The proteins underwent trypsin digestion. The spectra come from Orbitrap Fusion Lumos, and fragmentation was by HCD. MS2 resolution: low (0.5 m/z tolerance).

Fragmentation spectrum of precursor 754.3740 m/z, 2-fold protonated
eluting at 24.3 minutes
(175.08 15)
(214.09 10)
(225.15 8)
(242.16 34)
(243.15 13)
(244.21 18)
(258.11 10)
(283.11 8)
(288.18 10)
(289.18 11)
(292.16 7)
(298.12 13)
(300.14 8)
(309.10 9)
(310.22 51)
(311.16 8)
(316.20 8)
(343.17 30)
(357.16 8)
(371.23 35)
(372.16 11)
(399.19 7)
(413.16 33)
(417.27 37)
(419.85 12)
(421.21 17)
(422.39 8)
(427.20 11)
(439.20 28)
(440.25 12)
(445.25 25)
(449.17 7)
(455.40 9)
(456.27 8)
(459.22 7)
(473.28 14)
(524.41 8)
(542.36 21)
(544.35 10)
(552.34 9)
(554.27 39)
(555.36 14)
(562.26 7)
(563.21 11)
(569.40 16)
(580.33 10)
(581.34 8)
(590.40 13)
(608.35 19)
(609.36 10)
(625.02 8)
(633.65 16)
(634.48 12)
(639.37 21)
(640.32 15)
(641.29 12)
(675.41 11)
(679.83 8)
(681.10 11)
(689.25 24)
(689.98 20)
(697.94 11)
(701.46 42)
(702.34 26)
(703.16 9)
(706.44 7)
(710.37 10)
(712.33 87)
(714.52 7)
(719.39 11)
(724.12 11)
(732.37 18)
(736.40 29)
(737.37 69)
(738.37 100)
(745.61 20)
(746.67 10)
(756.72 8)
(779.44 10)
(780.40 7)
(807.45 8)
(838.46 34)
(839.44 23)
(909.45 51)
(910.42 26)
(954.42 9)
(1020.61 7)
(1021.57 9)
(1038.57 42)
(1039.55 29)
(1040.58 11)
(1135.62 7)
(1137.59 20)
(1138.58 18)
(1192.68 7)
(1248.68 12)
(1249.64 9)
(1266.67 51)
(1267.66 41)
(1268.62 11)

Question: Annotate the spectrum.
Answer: y1 +R (175.08), y4 +GQG (417.27), y5 +H (554.27), y6 +F (701.46), y7 +H (838.46), y7(2+) (419.85), y8 +A (909.45), y8(2+) (455.40), y9 +E (1038.57), y10 +V (1137.59), y10(2+) (569.40), y11 +E (1266.67), y12(2+) +Q (697.94), b2 +IQ (242.16), b3 +E (371.23), b7 (807.45), b8 +F (954.42), y4-H2O (399.19), y9-H2O (1020.61), y11-H2O(2+) (625.02), b2-NH3 (225.15), a7 (779.44), y2-H2O or a2 (214.09), a3 or y3-NH3 (343.17), y11-H2O or a11 (1248.68), parent-H2O(2+) (745.61), b3+i (372.16), y5+i (555.36), y7+i (839.44), y8+i (910.42), y9+i (1039.55), y10+i (1138.58), y11+i (1267.66)

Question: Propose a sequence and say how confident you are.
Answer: IQEVEAHFHGQGR, 0.99